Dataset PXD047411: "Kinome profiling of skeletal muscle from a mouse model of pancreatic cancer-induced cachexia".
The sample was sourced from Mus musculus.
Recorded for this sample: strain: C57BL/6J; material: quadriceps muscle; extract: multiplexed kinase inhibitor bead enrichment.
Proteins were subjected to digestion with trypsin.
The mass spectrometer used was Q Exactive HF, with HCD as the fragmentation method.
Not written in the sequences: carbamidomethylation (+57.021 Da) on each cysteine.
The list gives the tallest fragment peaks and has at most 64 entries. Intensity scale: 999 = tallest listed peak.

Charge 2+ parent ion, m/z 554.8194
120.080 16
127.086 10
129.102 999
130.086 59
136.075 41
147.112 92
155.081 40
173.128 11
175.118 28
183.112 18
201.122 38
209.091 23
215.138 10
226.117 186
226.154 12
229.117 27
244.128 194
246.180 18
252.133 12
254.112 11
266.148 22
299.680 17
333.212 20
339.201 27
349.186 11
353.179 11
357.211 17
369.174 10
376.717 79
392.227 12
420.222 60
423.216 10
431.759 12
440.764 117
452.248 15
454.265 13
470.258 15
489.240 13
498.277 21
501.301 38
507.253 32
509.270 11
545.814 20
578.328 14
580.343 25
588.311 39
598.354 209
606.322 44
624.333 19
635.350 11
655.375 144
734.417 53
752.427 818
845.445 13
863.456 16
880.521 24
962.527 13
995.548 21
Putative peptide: LDKPGPPASVK
Conf.: high
Modified residues: none
Formula: C50H85N13O15
Precursor mass error: -4.1 ppm
Explained intensity: 86%
Bonds covered: 9 of 10
Protein: Titin (Ttn, A2ASS6)
Neutral mass: 1107.624 Da
Ions assigned:
* 147.112 = y1
* 246.180 = y2
* 333.212 = y3
* 501.301 = y5
* 598.354 = y6
* 299.680 = y6++
* 655.375 = y7
* 752.427 = y8
* 376.717 = y8++
* 880.521 = y9
* 440.764 = y9++
* 995.548 = y10
* 498.277 = y10++
* 229.117 = b2
* 357.211 = b3
* 454.265 = b4
* 863.456 = b9
* 962.527 = b10
* 129.102 = y1-H2O
* 130.086 = y1-NH3
* 580.343 = y6-H2O
* 734.417 = y8-H2O
* 431.759 = y9-H2O++
* 339.201 = b3-H2O
* 845.445 = b9-H2O
* 201.122 = a2
* 545.814 = precursor-H2O++
* 127.086 = internal PG-CO
* 155.081 = internal PG
* 226.154 = internal KP
* 244.128 = internal DK
* 252.133 = internal PGP
* 266.148 = internal PPA
* 349.186 = internal PGPP
* 353.179 = internal PPAS
* 420.222 = internal PGPPA
* 452.248 = internal PPASV
* 507.253 = internal PGPPAS